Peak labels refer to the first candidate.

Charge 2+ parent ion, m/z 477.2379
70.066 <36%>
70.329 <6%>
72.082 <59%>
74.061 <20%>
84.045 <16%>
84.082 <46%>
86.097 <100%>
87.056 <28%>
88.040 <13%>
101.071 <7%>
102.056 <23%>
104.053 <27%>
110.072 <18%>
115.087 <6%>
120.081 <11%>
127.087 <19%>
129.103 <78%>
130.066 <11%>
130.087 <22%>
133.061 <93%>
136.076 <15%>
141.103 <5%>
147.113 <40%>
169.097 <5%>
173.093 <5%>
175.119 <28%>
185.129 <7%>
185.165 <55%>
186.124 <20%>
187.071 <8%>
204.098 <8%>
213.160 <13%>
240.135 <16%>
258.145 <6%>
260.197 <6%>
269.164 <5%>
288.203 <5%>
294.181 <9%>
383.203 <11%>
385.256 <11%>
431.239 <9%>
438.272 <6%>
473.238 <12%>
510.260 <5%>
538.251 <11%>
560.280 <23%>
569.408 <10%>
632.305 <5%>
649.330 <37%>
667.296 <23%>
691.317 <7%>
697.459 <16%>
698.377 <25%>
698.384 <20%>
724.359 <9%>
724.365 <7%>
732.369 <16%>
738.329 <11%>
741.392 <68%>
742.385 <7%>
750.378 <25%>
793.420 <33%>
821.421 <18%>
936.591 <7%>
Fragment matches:
| m/z | ion |
|---|---|
| 133.061 | y1 |
| 204.098 | y2 |
| 649.330 | b5 |
| 750.378 | b6 |
| 821.421 | b7 |
| 187.071 | y2-17 |
| 632.305 | b5-17 |
| 732.369 | b6-18 |
| 793.420 | a7 |
| 74.061 | Imm-T |
| 86.097 | Imm-L/I |
| 87.056 | Imm-N |
| 88.040 | Imm-D |
| 136.076 | Imm-Y |
Leading candidate: RYLTDTAN
Conf.: 90%
PTMs: none
Molecular formula: C40H64N12O15
Error: -0.2 ppm
Matched intensity: 32%
Bond coverage: 3 of 7
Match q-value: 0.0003
Observed mass: 952.461 Da

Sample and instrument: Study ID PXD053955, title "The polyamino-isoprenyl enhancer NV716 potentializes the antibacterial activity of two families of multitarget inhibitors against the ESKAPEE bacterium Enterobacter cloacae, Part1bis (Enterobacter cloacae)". Species sampled: Enterobacter cloacae. Recorded for this sample: strain: ATCC 23355; material: cell lysate; extract: streptavidin enrichment of click-labelled proteins. Proteolysis: trypsin. The spectra were recorded on Q Exactive Plus. The peak lists were processed by MaxQuant, which moves fragments of known charge to their 1+ m/z.